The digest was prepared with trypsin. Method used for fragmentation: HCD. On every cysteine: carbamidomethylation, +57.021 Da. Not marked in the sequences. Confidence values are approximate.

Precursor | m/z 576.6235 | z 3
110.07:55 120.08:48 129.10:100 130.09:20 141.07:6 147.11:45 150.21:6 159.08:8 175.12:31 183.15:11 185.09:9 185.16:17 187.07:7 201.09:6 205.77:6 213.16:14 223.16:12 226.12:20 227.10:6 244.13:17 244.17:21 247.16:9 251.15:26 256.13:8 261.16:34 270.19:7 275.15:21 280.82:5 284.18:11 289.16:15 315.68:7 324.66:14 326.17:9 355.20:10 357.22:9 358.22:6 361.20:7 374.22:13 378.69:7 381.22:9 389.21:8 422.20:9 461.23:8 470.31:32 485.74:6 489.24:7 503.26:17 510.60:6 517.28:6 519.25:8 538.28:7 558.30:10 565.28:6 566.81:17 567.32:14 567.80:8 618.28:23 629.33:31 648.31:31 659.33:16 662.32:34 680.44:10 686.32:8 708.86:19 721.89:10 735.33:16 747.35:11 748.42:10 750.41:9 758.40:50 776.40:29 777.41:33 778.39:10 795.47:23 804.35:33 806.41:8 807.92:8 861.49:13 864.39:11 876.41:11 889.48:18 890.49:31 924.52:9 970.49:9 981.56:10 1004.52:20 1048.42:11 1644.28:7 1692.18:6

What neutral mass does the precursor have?
Evaluating 3 × (m/z − 1.00728) gives 1726.849 Da.

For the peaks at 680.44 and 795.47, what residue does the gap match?
The two peaks differ by 115.03; this matches aspartate (D), residue mass 115.03.

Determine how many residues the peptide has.
Number of residues: 15.

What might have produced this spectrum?
LRSIPLDEGEDEAQR
Confidence: 99%

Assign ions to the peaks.
175.12 [y1], 284.18 [b5++], 357.22 [b3], 374.22 [y3], 470.31 [b4], 503.26 [y4], 618.28 [y5], 680.44 [b6], 686.32 [y12++], 795.47 [b7], 804.35 [y7], 924.52 [b8], 1048.42 [y9]

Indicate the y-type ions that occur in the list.
y1, y3, y4, y5, y7, y9 and y12.

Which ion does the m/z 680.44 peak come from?
Peak at m/z 680.44, assigned b6: the first 6 residues (LRSIPL), charge 1+.

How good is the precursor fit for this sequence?
That is an error of 0.0 ppm, since the calculated m/z is 576.6235.

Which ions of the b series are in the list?
b3, b4, b5, b6, b7 and b8.